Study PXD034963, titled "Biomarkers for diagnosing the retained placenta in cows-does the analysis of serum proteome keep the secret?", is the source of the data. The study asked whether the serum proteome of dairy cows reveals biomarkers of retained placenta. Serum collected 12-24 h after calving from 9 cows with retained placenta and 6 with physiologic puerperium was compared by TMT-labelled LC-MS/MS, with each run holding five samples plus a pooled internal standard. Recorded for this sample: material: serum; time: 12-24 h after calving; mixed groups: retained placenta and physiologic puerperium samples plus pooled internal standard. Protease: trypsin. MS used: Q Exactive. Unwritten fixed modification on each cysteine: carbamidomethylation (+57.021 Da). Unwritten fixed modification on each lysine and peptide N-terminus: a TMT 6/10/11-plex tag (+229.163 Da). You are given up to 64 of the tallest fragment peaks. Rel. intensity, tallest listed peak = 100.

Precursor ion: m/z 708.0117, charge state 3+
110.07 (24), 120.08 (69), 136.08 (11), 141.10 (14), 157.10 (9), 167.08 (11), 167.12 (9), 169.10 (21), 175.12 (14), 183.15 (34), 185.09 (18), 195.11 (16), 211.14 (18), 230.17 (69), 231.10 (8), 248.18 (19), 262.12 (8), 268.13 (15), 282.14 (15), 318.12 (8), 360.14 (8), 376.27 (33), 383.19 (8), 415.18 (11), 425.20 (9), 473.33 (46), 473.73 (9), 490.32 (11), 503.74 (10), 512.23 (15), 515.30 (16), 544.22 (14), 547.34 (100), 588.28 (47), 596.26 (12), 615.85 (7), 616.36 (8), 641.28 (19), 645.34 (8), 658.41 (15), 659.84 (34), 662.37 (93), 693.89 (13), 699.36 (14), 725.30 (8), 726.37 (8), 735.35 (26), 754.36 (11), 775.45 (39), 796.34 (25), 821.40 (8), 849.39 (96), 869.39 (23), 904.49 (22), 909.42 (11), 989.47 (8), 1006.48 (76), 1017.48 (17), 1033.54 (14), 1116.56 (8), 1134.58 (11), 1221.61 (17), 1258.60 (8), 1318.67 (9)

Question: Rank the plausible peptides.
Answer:
1. DQDFNPAVPLAENFCR - 99%

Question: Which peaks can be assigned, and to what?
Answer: Imm-F 120.08; y1 175.12; intact tag 230.17; y2-NH3 318.12; y8^2 503.74; b3 588.28; y4 596.26; y5 725.30; b4 735.35; y6 796.34; a5 821.40; b5 849.39; y7 909.42; y8 1006.48; b7 1017.48

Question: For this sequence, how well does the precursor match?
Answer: Compared with the calculated m/z (708.0124), the error amounts to -0.9 ppm.

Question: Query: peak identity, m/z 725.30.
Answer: At m/z 725.30: y5, corresponding to the last 5 residues (ENFCR), charge 1+.

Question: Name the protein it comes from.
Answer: Prothrombin (F2, P00735), residues 249 to 264.